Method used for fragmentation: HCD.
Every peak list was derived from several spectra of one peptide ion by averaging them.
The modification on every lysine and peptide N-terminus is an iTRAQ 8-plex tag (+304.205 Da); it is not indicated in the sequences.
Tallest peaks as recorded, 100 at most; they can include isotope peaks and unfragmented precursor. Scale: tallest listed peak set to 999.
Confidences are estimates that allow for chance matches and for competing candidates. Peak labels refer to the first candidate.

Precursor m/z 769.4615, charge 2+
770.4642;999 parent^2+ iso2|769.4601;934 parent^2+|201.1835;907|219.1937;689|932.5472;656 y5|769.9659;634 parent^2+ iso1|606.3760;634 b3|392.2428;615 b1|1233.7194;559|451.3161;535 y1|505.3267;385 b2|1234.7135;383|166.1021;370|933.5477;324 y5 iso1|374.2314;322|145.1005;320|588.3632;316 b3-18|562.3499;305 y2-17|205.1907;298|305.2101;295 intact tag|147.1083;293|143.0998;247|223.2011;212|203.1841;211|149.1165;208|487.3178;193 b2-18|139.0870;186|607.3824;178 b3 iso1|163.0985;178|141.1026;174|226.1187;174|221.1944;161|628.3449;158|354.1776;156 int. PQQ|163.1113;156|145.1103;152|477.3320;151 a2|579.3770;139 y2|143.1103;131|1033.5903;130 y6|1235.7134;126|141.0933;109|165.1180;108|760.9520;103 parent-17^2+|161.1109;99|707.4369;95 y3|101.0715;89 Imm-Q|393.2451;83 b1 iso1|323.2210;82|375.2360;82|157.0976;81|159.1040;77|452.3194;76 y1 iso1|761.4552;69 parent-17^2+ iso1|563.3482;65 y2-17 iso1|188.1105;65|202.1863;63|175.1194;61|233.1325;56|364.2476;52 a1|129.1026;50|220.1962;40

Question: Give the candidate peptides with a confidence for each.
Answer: SLTPQQQK 99%

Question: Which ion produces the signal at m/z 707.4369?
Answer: Peak m/z 707.4369 -> y3: the last 3 residues (QQK), charge 1+.

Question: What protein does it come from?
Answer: Phosphate starvation-inducible protein PsiF (psiF, P0AFM4), residues 69 to 76.